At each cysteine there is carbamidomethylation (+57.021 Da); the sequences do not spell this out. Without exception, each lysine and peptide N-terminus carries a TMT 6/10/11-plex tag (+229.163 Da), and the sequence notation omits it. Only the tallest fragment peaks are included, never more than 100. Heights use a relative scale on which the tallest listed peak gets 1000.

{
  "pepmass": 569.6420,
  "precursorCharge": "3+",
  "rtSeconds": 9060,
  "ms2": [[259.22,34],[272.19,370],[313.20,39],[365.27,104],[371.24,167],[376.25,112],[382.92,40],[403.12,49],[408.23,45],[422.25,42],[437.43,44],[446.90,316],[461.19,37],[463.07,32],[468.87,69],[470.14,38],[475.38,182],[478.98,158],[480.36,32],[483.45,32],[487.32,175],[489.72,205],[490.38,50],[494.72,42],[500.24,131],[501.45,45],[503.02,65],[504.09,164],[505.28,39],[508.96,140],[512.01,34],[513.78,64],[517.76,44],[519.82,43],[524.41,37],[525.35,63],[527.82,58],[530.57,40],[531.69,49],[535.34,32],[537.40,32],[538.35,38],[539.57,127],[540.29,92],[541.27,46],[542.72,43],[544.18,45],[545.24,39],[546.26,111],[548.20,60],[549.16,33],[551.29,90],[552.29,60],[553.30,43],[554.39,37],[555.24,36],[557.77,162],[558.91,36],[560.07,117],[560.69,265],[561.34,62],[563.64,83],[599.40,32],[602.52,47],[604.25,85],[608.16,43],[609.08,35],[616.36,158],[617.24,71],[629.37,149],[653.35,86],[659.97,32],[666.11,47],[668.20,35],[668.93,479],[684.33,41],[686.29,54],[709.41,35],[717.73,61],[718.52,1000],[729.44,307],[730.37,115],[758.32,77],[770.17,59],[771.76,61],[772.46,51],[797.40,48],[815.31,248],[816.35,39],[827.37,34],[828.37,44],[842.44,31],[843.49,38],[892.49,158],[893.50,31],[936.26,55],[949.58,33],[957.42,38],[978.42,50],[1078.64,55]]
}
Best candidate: SISVLYGEEEVPR
Estimated confidence: 0.99
Not ruled out: none
Monoisotopic mass: 1705.9090 Da; Explained intensity: 52%; Protein's organism: Rattus norvegicus; Precursor neutral mass: 1705.904 Da
Marked peaks: y2 +PR (272.19), y3 +V (371.24), y4 +E (500.24), y5 +E (629.37), y6 +E (758.32), y7 +G (815.31), y8 +Y (978.42), y8++ (489.72), y9++ +L (546.26), b4 (616.36), b5 +L (729.44), b5++ (365.27), b6 +Y (892.49), b6++ (446.90), b7 +G (949.58), b7++ (475.38), b8 +E (1078.64), b8++ (540.29), b9++ +E (604.25), b10++ +E (668.93), b11++ +V (718.52), precursor-H2O+++ (563.64), b4 isotope (617.24), b5 isotope (730.37), y7 isotope (816.35), b6 isotope (893.50)

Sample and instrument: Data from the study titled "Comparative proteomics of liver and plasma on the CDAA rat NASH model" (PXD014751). The biological material was derived from Rattus norvegicus. The sample: strain: Han Wistar (RjHan:WI); time: 12 weeks on diet; diet: CDAA and CSAA animals mixed in one TMT plex. Digestion enzyme: trypsin. MS/MS on Orbitrap Fusion Lumos, fragmentation by CID. MS2 resolution: low (0.5 m/z tolerance).